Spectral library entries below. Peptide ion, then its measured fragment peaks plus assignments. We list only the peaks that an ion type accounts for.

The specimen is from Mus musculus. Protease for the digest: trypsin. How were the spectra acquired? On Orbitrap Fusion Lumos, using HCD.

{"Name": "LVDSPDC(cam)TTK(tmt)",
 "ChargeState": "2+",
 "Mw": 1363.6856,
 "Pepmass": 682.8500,
 "productMz": [133.043, 157.097, 167.082, 175.071, 185.092, 185.165, 203.066, 213.087, 213.160, 215.103, 230.170, 276.065, 282.109, 284.124, 300.119, 302.135, 328.187, 373.118, 376.276, 415.219, 459.314, 460.150, 466.740, 474.166, 475.745, 477.324, 510.255, 519.261, 560.361, 578.371, 720.391, 721.375, 738.402, 835.418, 853.428, 932.471, 950.481, 1019.503, 1037.513, 1134.529, 1152.540, 1251.607],
 "relInt": [3, 3, 2, 3, 8, 56, 8, 19, 24, 4, 15, 2, 7, 2, 5, 4, 17, 12, 36, 3, 2, 2, 3, 2, 34, 62, 2, 4, 3, 59, 4, 3, 79, 5, 66, 5, 100, 3, 25, 7, 42, 2],
 "ann": ["imm. C(cam)", "int(SP-CO)", "int(SP-H2O)", "int(DS-CO)", "int(SP)", "a2", "int(DS)", "int(PD)", "b2", "int(VD)", "cleaved tag", "int(DC(cam))", "int(DSP-H2O)", "int(VDS-H2O)", "int(DSP)", "int(VDS)", "b3", "int(PDC(cam))", "y1", "b4", "y2-H2O", "int(SPDC(cam))", "y6-H2O++", "int(PDC(cam)T)", "y6++", "y2", "y7-H2O++", "y7++", "y3-H2O", "y3", "y4-H2O", "y4-NH3", "y4", "y5-H2O", "y5", "y6-H2O", "y6", "y7-H2O", "y7", "y8-H2O", "y8", "y9"]}
Probability correct: 0.99

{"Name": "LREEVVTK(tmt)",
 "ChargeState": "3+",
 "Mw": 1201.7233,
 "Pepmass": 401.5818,
 "productMz": [230.160, 230.170, 239.165, 241.082, 253.166, 259.092, 264.643, 270.193, 359.249, 371.240, 376.276, 382.209, 399.235, 415.194, 459.313, 477.324, 500.283, 511.251, 528.278, 558.382, 576.392, 599.351, 627.346, 698.420, 726.415],
 "relInt": [1, 13, 1, 1, 16, 2, 1, 7, 1, 6, 37, 5, 10, 2, 3, 75, 45, 3, 100, 3, 8, 27, 28, 7, 2],
 "ann": ["y2-H2O++", "cleaved tag", "y2++", "int(EE-H2O)", "b2-NH3", "int(EE)", "b4++", "b2", "y1-NH3", "a3", "y1", "b3-NH3", "b3", "int(REE)", "y2-H2O", "y2", "a4", "b4-NH3", "b4", "y3-H2O", "y3", "a5", "b5", "a6", "b6"]}
Probability correct: 0.99